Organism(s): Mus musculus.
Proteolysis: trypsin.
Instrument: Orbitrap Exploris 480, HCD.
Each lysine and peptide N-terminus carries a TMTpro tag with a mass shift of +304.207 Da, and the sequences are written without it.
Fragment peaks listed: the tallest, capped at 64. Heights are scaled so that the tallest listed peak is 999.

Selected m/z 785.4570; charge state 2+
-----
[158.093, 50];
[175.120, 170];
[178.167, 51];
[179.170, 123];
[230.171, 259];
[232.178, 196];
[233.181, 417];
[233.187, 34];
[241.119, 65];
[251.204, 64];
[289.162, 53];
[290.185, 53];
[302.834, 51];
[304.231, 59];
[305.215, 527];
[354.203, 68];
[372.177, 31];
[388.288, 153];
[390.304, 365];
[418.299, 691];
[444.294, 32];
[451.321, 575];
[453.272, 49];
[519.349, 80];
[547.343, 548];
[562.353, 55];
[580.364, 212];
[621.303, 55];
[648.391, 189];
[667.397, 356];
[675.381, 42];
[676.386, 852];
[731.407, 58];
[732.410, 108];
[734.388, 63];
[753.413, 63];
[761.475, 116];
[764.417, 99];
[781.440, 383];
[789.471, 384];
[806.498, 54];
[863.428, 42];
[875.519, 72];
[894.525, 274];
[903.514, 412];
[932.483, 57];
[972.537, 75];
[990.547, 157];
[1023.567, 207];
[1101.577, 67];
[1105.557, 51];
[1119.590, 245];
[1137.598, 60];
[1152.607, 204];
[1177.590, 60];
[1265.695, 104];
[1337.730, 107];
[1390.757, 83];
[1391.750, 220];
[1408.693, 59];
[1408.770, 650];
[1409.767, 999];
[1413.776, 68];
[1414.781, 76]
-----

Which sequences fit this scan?
- LEELNSEK | 0.99

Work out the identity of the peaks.
451.321 y1; 580.364 y2; 667.397 y3; 781.440 y4; 894.525 y5; 1023.567 y6; 1152.607 y7; 418.299 b1; 547.343 b2; 676.386 b3; 789.471 b4; 903.514 b5; 990.547 b6; 1119.590 b7; 562.353 y2-18; 764.417 y4-17; 972.537 b6-18; 1101.577 b7-18; 390.304 a1; 519.349 a2; 648.391 a3; 761.475 a4; 875.519 a5; 372.177 int EEL; 305.215 cleaved tag

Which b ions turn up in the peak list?
b1, b2, b3, b4, b5, b6 and b7.